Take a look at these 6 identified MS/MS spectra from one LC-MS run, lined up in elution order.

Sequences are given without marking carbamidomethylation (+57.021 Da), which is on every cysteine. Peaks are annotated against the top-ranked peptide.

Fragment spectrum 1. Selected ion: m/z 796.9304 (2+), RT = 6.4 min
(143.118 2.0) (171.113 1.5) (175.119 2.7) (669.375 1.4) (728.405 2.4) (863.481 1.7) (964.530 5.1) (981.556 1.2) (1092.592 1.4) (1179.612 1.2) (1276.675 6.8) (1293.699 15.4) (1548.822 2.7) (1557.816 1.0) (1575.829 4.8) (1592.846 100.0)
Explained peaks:
175.119  y1
728.405  y6
981.556  y8
1293.699  y12
171.113  b2
964.530  y8-NH3
1092.592  y10-NH3
1179.612  y11-NH3
1276.675  y12-NH3
143.118  a2
1592.846  precursor
Leading candidate: GLEPSGAPRPNLTQR (0.90)
Cleavages seen: 5 of 14; Order not shown by the fragments: G1-L2, P4-A7, P8-R9, P10-Q14

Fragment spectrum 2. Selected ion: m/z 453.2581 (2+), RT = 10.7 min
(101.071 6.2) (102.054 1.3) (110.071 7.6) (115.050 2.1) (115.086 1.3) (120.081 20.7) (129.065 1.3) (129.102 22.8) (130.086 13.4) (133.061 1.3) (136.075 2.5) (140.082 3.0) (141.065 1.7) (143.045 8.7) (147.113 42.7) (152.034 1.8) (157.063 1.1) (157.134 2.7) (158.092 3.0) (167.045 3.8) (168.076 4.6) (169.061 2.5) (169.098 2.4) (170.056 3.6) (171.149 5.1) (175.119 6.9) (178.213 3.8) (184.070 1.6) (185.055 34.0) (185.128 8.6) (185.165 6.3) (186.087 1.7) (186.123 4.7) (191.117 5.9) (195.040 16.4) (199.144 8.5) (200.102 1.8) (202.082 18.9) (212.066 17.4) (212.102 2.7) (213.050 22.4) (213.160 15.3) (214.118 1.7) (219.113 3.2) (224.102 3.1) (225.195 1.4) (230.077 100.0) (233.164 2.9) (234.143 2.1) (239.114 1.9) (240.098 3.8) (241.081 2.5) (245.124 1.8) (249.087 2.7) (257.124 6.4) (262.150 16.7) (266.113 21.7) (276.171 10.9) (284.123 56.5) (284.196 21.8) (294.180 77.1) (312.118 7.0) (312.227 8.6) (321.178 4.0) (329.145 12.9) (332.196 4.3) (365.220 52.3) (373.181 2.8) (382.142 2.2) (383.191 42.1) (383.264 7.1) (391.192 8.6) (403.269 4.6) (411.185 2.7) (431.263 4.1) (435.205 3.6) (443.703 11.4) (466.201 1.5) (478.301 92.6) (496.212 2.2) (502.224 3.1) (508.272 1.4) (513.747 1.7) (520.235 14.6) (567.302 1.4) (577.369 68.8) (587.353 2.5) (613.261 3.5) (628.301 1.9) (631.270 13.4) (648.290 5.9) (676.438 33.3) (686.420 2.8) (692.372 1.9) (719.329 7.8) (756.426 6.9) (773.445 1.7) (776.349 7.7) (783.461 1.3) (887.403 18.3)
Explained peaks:
147.113  y1
294.180  y2
365.220  y3
478.301  y4
577.369  y5
676.438  y6
230.077  b2
329.145  b3
129.102  y1-H2O
130.086  y1-NH3
276.171  y2-H2O
212.066  b2-H2O
213.050  b2-NH3
312.118  b3-NH3
411.185  b4-NH3
202.082  a2
157.134  int LA-CO
171.149  int VV-CO
185.128  int LA
185.165  int VL-CO
186.123  int NV-CO
191.117  int AF-CO
199.144  int VV
213.160  int VL
214.118  int NV
219.113  int AF
284.196  int VLA
312.227  int VVL
332.196  int LAF
383.264  int VVLA
431.263  int VLAF
120.081  F immonium
Leading candidate: DNVVLAFK (0.99)
Cleavages seen: 6 of 7; Order not shown by the fragments: D1-N2

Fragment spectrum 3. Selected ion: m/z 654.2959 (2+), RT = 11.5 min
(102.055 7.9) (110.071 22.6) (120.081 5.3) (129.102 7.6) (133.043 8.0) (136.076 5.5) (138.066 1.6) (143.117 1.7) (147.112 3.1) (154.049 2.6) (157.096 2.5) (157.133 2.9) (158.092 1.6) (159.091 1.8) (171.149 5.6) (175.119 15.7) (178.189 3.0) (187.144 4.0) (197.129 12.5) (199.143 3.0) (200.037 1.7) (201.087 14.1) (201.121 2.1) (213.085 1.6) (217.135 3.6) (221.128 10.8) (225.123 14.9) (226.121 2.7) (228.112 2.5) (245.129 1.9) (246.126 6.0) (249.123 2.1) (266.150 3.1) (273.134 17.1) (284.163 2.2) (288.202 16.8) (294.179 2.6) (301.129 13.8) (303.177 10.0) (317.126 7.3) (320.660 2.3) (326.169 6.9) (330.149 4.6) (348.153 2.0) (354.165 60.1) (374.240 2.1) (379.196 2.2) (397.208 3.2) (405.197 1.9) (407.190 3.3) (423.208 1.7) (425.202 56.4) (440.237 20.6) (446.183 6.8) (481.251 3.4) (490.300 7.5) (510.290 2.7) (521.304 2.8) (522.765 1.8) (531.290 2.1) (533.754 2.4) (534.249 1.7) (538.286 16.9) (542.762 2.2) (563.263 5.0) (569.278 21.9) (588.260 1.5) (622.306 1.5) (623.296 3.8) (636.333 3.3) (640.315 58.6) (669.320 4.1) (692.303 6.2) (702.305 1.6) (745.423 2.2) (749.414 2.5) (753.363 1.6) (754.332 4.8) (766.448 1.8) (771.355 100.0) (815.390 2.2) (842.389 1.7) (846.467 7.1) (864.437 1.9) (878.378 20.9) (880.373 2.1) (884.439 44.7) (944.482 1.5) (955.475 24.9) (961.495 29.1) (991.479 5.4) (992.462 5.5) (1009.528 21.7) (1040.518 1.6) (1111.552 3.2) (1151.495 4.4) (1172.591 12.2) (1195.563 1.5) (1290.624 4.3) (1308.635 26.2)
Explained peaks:
175.119  y1
563.263  y4
692.303  y5
878.378  y6
991.479  y7
1151.495  y8
157.096  b2
317.126  b3
158.092  y1-NH3
129.102  a2
102.055  E immonium
133.043  C(cam) immonium
159.091  W immonium
Leading candidate: GVCIWECIDR (0.90)
Cleavages seen: 6 of 9; Order not shown by the fragments: G1-V2, C7-D9

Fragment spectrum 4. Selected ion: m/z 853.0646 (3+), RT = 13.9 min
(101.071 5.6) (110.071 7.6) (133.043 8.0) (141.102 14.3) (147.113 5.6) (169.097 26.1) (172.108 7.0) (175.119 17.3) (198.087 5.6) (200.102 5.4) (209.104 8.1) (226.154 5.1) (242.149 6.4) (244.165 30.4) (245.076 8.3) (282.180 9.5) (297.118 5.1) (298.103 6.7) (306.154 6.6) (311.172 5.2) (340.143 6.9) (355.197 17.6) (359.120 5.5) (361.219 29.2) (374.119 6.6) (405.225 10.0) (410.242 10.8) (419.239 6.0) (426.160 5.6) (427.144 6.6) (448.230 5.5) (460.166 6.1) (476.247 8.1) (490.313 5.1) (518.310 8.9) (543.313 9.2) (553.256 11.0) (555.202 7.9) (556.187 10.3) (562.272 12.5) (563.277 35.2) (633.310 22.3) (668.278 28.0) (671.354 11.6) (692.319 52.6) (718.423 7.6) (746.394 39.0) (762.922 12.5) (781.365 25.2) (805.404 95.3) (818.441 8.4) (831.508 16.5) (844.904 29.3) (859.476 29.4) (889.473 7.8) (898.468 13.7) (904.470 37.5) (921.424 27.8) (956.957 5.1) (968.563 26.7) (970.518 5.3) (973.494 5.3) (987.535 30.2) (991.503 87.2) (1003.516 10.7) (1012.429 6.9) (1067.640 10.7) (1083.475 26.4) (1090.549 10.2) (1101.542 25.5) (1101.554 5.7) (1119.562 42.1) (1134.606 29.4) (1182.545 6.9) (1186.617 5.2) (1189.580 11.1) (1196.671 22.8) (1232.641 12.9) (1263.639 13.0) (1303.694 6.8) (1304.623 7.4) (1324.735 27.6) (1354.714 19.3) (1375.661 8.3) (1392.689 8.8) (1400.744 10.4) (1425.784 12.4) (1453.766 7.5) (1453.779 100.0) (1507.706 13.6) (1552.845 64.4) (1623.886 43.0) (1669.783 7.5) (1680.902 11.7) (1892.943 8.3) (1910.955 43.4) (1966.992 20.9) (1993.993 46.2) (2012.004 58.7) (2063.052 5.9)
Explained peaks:
147.113  y1
244.165  y2
543.313  y5
818.441  y7
889.473  y8
1003.516  y9
1189.580  y11
1304.623  y12
1375.661  y13
209.104  b2
340.143  b3
553.256  b5
668.278  b6
781.365  b7
1012.429  b9
1083.475  b10
1182.545  b11
226.154  y2-H2O
355.197  y3-H2O
101.071  Q immonium
110.071  H immonium
133.043  C(cam) immonium
Leading candidate: AHMNVDIACAVADGENAFQGLEPK (0.90)
Cleavages seen: 16 of 23; Order not shown by the fragments: A1-H2, N4-V5, A8-C9, G14-E15, F18-Q19, G20-E22

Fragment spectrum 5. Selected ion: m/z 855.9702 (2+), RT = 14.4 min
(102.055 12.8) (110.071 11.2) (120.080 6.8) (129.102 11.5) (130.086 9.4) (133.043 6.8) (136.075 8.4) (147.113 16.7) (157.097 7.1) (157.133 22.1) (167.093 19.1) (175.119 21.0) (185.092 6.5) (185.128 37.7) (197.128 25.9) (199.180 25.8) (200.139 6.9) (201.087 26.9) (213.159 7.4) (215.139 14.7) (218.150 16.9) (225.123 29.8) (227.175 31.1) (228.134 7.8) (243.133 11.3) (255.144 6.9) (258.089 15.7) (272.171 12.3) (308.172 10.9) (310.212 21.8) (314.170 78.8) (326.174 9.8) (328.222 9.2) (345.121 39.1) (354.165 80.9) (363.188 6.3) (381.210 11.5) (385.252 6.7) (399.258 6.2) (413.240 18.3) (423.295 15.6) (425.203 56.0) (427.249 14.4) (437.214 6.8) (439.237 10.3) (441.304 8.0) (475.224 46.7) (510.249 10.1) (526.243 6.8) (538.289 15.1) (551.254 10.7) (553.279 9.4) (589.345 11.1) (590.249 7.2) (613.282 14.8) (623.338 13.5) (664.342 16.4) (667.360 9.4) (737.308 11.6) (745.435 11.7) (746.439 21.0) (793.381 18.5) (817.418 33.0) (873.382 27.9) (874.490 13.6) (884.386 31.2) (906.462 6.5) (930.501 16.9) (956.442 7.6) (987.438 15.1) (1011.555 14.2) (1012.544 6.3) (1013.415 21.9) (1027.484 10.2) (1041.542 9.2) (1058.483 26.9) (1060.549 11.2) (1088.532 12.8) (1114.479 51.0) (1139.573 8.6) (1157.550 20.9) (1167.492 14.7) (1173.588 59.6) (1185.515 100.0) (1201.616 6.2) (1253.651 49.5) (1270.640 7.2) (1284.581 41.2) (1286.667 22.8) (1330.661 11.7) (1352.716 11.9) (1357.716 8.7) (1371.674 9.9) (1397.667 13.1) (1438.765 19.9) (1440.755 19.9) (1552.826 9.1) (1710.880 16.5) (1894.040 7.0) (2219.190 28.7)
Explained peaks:
147.113  y1
363.188  y3
526.243  y4
613.282  y5
873.382  y7
987.438  y8
1058.483  y9
1157.550  y10
1270.640  y11
1371.674  y12
227.175  b2
441.304  b4
129.102  y1-H2O
130.086  y1-NH3
423.295  b4-H2O
199.180  a2
136.075  Y immonium
Leading candidate: ILLTLVANPYSYTDK (0.90)
Cleavages seen: 11 of 14; Order not shown by the fragments: P9-Y10, T13-D14

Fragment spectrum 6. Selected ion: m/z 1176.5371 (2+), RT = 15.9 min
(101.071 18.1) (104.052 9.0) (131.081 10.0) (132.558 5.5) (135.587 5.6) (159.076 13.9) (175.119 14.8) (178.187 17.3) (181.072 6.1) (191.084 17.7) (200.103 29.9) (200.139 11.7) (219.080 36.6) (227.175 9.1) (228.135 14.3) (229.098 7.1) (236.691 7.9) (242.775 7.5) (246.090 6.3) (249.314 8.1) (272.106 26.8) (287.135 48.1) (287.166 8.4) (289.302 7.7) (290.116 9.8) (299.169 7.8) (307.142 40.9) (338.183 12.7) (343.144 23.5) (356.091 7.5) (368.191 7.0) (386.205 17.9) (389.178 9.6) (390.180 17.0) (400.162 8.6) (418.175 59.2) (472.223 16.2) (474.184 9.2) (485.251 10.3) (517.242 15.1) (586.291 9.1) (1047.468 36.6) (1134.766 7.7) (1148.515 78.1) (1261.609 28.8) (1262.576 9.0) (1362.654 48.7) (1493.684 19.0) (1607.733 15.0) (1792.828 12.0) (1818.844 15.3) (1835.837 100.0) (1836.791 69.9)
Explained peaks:
175.119  y1
338.183  y2
485.251  y3
586.291  y4
1047.468  y8
1148.515  y9
1261.609  y10
1362.654  y11
1493.684  y12
1607.733  y13
1835.837  y15
219.080  b2
290.116  b3
418.175  b4
517.242  b5
272.106  b3-H2O
400.162  b4-H2O
191.084  a2
390.180  a4
131.081  int SA-CO
159.076  int SA
200.103  int AQ
200.139  int QV-CO
228.135  int QV
229.098  int PM
246.090  int MN
287.135  int SAQ
299.169  int AQV
343.144  int PMN
386.205  int SAQV
474.184  int PMNM
101.071  Q immonium
104.052  M immonium
Leading candidate: MSAQVPMNMTITGCMLTFYR (0.99)
Cleavages seen: 14 of 19; Order not shown by the fragments: M1-S2, P6-M7, G13-L16

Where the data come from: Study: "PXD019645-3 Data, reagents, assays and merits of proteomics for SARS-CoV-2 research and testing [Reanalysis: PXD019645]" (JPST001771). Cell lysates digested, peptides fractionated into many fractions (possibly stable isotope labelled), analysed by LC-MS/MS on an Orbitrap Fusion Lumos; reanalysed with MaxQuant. Experimental condition: material: cells. The proteins were cleaved with trypsin. Acquisition instrument: Orbitrap Fusion Lumos.